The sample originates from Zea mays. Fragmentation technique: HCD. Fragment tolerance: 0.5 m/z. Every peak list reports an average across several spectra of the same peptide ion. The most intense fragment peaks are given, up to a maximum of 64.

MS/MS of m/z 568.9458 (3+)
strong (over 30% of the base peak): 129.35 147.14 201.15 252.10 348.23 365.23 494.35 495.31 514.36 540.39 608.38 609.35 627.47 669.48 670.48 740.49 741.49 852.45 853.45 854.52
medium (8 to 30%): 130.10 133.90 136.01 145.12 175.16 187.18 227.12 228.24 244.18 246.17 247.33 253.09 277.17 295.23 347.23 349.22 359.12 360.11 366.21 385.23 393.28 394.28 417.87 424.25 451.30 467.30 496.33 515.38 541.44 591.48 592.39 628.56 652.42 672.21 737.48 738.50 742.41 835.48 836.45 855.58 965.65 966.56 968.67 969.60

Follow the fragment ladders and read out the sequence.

The precursor ion at m/z 568.9458 carries charge 3+, so its neutral mass is 1703.816 Da.

y ions: C-terminus first, starting mass water plus a proton (19.018):
y1 147.14: +128.12 = K/Q
y2 246.17: +99.03 = V
y3 393.28: +147.11 = F
y4 540.39: +147.11 = F
y5 669.48: +129.09 = E
y6 740.49: +71.01 = A
y7 853.45: +112.96 = L/I
y8 968.67: +115.22 = D
Last y -> MH+ (whole peptide): 736.15 = a gap, not read here

b ladder (N-terminus first), start = proton (1.007):
b2 252.10: +251.09 = a gap consistent with H + N
b3 365.23: +113.13 = L/I
b4 494.35: +129.12 = E
b5 608.38: +114.03 = N
b6 737.48: +129.10 = E
b7 852.45: +114.97 = D
b8 965.65: +113.20 = L/I

Reading, N- to C-terminus: {251.09}LENEDLAEFFV(K/Q) (unresolved stretches are given as masses). L is written for L/I.

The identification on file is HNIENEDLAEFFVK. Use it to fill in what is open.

251.09: HN, 251.102 by calculation
Calculated mass 1703.816 Da; observed 1703.816 Da.

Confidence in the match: 0.99
Peak annotations:
| m/z | ion |
|---|---|
| 853.45 | y7 |
| 740.49 | y6 |
| 852.45 | b7 |
| 252.10 | b2 |
| 365.23 | b3 |
| 494.35 | b4 |
| 540.39 | y4 |
| 669.48 | y5 |
| 854.52 | y7 isotope |
| 348.23 | b3-NH3 |
| 608.38 | b5 |
| 147.14 | y1 |
| 246.17 | y2 |
| 347.23 | b3-H2O |
| 393.28 | y3 |
| 965.65 | b8 |
| 737.48 | b6 |
| 968.67 | y8 |
| 417.87 | b7-H2O 2+ |
| 652.42 | y5-NH3 |